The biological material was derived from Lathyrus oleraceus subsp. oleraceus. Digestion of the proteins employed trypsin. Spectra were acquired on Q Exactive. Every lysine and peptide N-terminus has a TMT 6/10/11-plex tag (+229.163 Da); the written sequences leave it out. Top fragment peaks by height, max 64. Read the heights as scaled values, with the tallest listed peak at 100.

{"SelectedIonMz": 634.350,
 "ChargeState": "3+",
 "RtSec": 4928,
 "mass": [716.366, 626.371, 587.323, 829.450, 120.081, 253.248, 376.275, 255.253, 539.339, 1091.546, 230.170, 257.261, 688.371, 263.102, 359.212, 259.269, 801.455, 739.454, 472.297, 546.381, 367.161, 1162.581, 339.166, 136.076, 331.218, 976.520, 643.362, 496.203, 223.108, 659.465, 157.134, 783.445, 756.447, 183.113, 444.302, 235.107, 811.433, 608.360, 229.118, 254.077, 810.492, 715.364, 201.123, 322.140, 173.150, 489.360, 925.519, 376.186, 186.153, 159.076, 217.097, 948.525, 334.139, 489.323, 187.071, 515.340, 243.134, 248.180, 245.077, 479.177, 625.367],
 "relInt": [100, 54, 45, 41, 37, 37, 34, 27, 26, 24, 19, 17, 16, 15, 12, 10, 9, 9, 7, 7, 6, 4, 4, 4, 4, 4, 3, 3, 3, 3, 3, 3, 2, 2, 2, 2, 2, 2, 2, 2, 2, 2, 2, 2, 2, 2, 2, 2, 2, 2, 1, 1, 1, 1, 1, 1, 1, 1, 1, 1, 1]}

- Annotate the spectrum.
  y1: 376.275
y2: 539.339
y3: 626.371
y4: 739.454
y5: 810.492
y6: 925.519
b1: 359.212
b2: 472.297
b3: 587.323
b4: 716.366
b5: 829.450
b6: 976.520
b7: 1091.546
b8: 1162.581
y3-H2O: 608.360
b5-H2O: 811.433
a1: 331.218
a2: 444.302
a4: 688.371
a5: 801.455
a6: 948.525
DA-CO internal: 159.076
IS-H2O internal: 183.113
DA internal: 187.071
IS internal: 201.123
ID internal: 229.118
FD-CO internal: 235.107
EI internal: 243.134
DE internal: 245.077
FD internal: 263.102
FDA internal: 334.139
IFD internal: 376.186
immonium F: 120.081
immonium Y: 136.076
intact tag: 230.170

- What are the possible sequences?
  1. EIDEIFDAISYK, 0.99

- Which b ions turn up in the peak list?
  b1, b2, b3, b4, b5, b6, b7 and b8.

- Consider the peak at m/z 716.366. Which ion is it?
  Ion: b4. m/z: 716.366. Corresponds to the first 4 residues (EIDE), charge 1+.

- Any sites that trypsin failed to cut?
  None were missed.